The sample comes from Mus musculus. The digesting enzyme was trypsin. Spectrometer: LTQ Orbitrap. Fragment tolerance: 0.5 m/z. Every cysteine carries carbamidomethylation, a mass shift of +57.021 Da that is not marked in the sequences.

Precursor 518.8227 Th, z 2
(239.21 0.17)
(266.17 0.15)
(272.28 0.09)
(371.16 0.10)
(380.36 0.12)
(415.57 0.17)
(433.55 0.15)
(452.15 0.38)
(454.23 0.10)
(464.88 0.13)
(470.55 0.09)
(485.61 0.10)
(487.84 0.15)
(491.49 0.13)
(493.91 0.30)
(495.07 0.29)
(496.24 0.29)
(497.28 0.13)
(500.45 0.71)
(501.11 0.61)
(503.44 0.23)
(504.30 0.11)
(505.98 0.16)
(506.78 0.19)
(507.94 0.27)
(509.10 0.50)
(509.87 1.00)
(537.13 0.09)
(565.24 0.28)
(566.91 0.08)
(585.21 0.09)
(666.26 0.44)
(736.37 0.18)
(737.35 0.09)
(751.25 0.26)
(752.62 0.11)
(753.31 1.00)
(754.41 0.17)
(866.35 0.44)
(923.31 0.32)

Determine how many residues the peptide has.
Length: 10 residues.

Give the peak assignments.
266.17 is y2, 452.15 is y4, 565.24 is y5, 666.26 is y6, 753.31 is y7, 866.35 is y8, 923.31 is y9, 371.16 is b4, 585.21 is b6, 454.23 is b5-H2O, 509.87 is parent-H2O²⁺, 754.41 is y7+i

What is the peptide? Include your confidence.
LGLSTLGELK(+6) (very strong)

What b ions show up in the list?
b4 and b6.

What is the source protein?
Tumor protein D54 (Tpd52l2, Q9CYZ2), residues 81 to 90.

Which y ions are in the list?
y2, y4, y5, y6, y7, y8 and y9.

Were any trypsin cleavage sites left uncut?
No site was missed.